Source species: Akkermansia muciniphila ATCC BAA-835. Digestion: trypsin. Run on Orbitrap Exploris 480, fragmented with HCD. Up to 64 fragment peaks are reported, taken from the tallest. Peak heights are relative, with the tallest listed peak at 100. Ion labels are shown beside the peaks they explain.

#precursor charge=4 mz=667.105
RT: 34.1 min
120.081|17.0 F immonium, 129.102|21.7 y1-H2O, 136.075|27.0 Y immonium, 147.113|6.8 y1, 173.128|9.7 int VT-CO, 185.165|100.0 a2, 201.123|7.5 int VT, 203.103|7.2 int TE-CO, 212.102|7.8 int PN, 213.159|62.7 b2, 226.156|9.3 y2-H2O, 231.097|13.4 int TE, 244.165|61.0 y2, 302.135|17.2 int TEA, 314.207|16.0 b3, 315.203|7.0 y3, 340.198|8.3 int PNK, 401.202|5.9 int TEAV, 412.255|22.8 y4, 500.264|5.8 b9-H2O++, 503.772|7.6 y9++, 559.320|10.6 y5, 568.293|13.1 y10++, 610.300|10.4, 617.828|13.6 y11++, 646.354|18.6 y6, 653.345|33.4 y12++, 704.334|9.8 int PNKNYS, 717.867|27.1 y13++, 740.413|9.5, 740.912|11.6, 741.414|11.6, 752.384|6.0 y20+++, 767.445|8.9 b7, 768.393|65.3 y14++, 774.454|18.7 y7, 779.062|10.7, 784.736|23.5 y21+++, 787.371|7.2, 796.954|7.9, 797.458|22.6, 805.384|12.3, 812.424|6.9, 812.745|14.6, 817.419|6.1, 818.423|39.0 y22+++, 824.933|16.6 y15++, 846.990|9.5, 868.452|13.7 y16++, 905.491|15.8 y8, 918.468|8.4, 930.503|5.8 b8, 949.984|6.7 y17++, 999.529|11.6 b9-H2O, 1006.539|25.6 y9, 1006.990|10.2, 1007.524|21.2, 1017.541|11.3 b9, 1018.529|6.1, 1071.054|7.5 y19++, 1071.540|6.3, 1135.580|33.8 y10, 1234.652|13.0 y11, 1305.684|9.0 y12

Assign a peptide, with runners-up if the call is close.
* LVTPNKNYSITEAVETMKSFPAPK (0.99)

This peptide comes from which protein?
Large ribosomal subunit protein uL1 (rplA, B2UQY5), residues 15 to 38.

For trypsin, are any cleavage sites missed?
Missed cleavages: 2; C-terminal to K6 and K18.

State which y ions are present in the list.
y1, y2, y3, y4, y5, y6, y7, y8, y9, y10, y11, y12, y13, y14, y15, y16, y17, y19, y20, y21 and y22.

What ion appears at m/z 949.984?
You are looking at y17++ at m/z 949.984, which corresponds to the last 17 residues (YSITEAVETMKSFPAPK), charge 2+.